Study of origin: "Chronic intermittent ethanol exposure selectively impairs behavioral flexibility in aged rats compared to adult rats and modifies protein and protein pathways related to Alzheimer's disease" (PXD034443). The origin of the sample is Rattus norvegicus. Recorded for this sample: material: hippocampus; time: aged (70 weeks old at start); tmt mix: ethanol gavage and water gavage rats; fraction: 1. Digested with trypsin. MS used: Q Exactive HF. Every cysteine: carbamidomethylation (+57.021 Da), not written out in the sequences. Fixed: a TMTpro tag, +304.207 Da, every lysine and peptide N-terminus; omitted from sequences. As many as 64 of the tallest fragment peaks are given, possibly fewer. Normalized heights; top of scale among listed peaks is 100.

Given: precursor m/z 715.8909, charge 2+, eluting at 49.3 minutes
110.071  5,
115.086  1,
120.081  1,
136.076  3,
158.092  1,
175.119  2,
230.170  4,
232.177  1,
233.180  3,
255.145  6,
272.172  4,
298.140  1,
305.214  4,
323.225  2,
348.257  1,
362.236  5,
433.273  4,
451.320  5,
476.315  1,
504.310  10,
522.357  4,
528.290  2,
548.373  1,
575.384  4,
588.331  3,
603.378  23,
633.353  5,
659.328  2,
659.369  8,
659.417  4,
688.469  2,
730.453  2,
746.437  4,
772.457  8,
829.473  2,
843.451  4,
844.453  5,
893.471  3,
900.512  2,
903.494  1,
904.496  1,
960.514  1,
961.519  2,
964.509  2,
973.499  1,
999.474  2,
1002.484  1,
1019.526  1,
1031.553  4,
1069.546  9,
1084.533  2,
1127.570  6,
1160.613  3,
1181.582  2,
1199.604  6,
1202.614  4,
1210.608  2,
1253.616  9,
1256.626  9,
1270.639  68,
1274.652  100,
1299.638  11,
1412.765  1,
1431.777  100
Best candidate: GPEALMGAQPR
P(correct): 90%
PTMs: only the fixed ones
Formula: C55[13C]7H104N16[15N]2O18S
Calculated mass: 1429.7672 Da
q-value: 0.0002
Measured neutral mass: 1429.767 Da
Fragment assignments:
175.119: y1
272.172: y2
528.290: y5
659.328: y6
843.451: y8
1069.546: y10
362.236: b1
588.331: b3
659.369: b4
772.457: b5
903.494: b6
960.514: b7
1031.553: b8
158.092: y1-NH3
255.145: y2-NH3
305.214: whole tag
904.496: b6 M+1